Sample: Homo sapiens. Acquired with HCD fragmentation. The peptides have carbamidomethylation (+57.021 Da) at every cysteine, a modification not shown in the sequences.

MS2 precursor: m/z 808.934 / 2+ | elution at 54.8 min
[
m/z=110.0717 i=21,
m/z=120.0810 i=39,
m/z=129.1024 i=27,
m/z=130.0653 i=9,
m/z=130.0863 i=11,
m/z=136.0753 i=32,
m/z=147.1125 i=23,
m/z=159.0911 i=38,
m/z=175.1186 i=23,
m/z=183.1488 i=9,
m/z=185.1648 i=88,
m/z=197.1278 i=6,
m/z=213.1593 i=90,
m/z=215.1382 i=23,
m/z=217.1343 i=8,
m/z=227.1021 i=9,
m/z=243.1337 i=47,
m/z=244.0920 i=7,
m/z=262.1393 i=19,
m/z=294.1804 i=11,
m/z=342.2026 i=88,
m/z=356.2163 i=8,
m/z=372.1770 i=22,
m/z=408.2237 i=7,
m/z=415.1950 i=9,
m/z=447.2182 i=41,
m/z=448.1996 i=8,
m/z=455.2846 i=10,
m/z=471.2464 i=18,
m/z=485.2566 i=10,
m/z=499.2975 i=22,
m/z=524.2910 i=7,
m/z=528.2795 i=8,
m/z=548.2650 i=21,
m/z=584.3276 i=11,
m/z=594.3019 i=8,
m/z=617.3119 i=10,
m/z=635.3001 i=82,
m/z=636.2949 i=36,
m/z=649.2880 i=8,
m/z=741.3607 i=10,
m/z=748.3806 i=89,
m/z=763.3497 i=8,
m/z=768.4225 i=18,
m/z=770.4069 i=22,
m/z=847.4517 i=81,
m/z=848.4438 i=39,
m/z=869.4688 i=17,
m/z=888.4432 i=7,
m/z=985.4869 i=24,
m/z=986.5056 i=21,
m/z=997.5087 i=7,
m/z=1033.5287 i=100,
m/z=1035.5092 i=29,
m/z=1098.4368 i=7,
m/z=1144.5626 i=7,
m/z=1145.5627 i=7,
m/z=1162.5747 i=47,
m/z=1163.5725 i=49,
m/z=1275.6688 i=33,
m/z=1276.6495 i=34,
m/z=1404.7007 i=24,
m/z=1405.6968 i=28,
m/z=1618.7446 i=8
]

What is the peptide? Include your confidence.
VLELEWVLSTGQDK - 0.99

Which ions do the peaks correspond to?
147.1125 y1
262.1393 y2
447.2182 y4
548.2650 y5
635.3001 y6
748.3806 y7
847.4517 y8
1033.5287 y9
1162.5747 y10
1275.6688 y11
1404.7007 y12
213.1593 b2
342.2026 b3
455.2846 b4
584.3276 b5
770.4069 b6
869.4688 b7
129.1024 y1-18
130.0863 y1-17
1144.5626 y10-18
185.1648 a2
215.1382 internal LE-28
243.1337 internal LE
244.0920 internal QD
356.2163 internal LEL
372.1770 internal ELE
415.1950 internal EWV
485.2566 internal LELE
528.2795 internal LEWV
159.0911 imm(W)
1145.5627 y10-18 M+1
1163.5725 y10 M+1
1405.6968 y12 M+1

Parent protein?
WD repeat and FYVE domain-containing protein 2 (WDFY2, Q96P53), residues 123 to 136.